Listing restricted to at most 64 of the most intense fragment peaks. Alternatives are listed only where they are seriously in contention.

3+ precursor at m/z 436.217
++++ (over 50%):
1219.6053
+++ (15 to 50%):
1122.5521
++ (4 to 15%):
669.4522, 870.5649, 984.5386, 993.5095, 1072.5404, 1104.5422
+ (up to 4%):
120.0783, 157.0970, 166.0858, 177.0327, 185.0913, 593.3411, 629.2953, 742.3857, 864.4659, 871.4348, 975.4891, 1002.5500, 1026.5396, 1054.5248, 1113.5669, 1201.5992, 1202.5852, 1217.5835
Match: SPEERDARTVF
Match confidence: 99%
Alternatives: n/a
Modifications: none
Share of listed intensity explained: 78%
Backbone bonds with an ion: 6 of 10
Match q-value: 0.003
From protein: Probable RNA-binding protein 23 (RBM23, Q86U06)
Residues: 159-169
Taxon: Homo sapiens
Residues whose order the peaks leave open: R5-D6, A7-V10
Annotated peaks: 120.0783: F immonium, 157.0970: a2+, 166.0858: y1+, 185.0913: b2+, 593.3411: y5+, 864.4659: y7+, 993.5095: y8+, 1104.5422: y9-H2O+, 1122.5521: y9+, 1201.5992: y10-H2O+, 1202.5852: y10-NH3+, 1219.6053: y10+

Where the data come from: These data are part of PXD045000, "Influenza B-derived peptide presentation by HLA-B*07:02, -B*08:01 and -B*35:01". This sample is of Homo sapiens origin. Sample details: strain: C1R.B*07:02; material: B-lymphoblastoid cells; genotype: transfected with HLA-B*07:02; treatment: uninfected; extract: HLA class I peptides immunopurified with W6/32 antibody; fraction: pool 3. Sample preparation did not include digestion with a protease. Instrument used: Q Exactive.